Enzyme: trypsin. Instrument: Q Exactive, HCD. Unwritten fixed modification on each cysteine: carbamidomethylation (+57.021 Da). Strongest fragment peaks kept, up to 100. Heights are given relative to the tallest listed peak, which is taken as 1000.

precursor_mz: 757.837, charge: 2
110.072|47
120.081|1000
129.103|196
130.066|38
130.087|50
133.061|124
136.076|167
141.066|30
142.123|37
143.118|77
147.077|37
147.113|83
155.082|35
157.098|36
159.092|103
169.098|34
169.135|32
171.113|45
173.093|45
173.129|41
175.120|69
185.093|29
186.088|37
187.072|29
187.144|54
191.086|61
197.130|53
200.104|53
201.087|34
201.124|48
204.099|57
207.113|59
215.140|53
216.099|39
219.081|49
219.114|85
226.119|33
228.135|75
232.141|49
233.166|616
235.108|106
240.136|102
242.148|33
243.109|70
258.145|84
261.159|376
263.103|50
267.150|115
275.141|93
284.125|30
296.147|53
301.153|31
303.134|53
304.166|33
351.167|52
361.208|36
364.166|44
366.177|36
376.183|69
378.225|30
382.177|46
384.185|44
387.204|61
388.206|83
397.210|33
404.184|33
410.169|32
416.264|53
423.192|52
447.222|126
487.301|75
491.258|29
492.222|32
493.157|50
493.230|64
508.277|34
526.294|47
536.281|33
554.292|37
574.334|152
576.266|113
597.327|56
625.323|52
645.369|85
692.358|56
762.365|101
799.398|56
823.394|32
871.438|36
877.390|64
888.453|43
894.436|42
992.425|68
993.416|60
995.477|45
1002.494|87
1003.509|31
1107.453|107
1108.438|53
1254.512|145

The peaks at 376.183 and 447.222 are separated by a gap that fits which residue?
Observed 71.039, residue mass 71.037, matched to alanine (A).

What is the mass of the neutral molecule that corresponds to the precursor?
(m/z − 1.00728) × 2 = 1513.659 Da.

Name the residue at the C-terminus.
K = lysine.

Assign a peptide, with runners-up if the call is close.
LFFDDDSVEADNK
Est. probability: 99%

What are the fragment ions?
120.081 is immonium F, 233.166 is a2, 261.159 is b2, 129.103 is y1-18, 1254.512 is b11, 447.222 is y4, 576.266 is y5, 1107.453 is y10, 762.365 is y7, 147.113 is y1, 376.183 is y3, 992.425 is y9, 877.390 is y8, 130.087 is y1-17, 493.157 is internal FDDD